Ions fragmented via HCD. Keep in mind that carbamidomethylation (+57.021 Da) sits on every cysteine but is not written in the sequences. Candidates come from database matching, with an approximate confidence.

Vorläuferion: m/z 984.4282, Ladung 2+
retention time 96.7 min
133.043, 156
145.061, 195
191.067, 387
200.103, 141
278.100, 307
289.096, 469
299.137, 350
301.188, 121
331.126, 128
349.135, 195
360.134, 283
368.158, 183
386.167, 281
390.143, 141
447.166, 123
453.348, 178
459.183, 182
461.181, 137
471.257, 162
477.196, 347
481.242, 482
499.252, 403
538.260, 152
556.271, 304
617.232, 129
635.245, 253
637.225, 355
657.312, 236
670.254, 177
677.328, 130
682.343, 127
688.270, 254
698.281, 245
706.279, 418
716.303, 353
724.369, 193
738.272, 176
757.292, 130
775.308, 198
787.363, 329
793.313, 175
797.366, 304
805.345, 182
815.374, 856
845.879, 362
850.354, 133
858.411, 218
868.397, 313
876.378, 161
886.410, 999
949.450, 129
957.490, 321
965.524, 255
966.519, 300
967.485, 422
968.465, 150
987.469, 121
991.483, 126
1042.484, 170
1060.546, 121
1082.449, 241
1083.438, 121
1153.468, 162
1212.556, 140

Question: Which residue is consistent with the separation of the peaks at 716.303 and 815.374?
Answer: The interval measures 99.071 and matches valine (V), residue mass 99.068.

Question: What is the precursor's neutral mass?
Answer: 1966.842 Da, obtained as 2 × (m/z − 1.00728).

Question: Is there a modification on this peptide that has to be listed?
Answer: No.

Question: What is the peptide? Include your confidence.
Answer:
1. PSGGSLGCVAVGSTTCQASGD - firm, 99%

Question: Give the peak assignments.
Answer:
  191.067 y2+ +GD
  278.100 y3+ +S
  349.135 y4+ +A
  477.196 y5+ +Q
  637.225 y6+ +C
  738.272 y7+ +T
  1082.449 y11+
  1153.468 y12+ +A
  299.137 b4+
  386.167 b5+ +S
  499.252 b6+ +L
  556.271 b7+ +G
  716.303 b8+ +C
  815.374 b9+ +V
  886.410 b10+ +A
  1042.484 b12+ +VG
  331.126 y4-H2O+
  459.183 y5-H2O+
  368.158 b5-H2O+
  481.242 b6-H2O+
  538.260 b7-H2O+
  698.281 b8-H2O+
  797.366 b9-H2O+
  868.397 b10-H2O+
  967.485 b11-H2O+
  1212.556 b14-H2O+
  471.257 a6+
  858.411 a10+
  145.061 internal-SG
  200.103 internal-QA
  289.096 internal-CQ
  360.134 internal-CQA
  390.143 internal-TCQ
  447.166 internal-CQAS
  461.181 internal-TCQA
  133.043 imm(C(cam))

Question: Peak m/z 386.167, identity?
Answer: m/z 386.167 is b5+: the first 5 residues (PSGGS), charge 1+.

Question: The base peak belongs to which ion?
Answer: The signal at m/z 886.410 corresponds to b10+, namely the first 10 residues (PSGGSLGCVA), charge 1+.